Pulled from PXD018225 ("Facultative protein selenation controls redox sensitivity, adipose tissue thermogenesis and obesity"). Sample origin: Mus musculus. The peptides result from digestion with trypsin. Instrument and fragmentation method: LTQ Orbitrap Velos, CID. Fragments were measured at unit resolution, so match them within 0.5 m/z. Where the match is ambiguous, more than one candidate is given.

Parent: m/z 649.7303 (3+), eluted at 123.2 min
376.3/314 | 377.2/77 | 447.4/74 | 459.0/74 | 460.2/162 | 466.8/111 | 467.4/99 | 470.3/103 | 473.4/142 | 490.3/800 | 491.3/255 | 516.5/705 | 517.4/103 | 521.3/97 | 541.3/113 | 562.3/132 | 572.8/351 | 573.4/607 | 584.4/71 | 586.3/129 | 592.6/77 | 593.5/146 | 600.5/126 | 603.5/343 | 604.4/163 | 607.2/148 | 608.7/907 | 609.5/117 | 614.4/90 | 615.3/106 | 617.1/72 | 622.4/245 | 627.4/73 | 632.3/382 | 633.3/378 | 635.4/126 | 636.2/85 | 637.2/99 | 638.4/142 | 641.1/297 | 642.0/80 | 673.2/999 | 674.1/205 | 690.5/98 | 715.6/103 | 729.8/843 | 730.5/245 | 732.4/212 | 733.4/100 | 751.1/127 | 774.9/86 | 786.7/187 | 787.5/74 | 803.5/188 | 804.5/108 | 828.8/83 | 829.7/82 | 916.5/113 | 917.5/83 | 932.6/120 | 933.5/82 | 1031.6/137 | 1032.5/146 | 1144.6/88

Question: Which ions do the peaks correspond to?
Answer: 376.3 is y1 +K(+229.16); 490.3 is y2 +N; 603.5 is y3 +I; 732.4 is y4 +E; 803.5 is y5 +A; 916.5 is y6 +L; 459.0 is y6++; 690.5 is b4; 932.6 is b6 +NQ; 466.8 is b6++; 1031.6 is b7 +V; 516.5 is b7++; 1144.6 is b8 +L; 608.7 is b9++ +A; 673.2 is b10++ +E; 729.8 is b11++ +I; 786.7 is b12++ +N; 572.8 is b8++ or y8++; 377.2 is y1 13C; 491.3 is y2 13C; 604.4 is y3 13C; 733.4 is y4 13C; 917.5 is y6 13C; 933.5 is b6 13C

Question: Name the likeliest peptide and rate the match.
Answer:
#1 (+229.16)-SIFLNQVLAEINK(+229.16): 0.99

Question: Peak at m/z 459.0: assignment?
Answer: m/z 459.0 represents y6++, namely the last 6 residues (LAEINK), charge 2+.

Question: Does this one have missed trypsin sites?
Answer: Count: 0.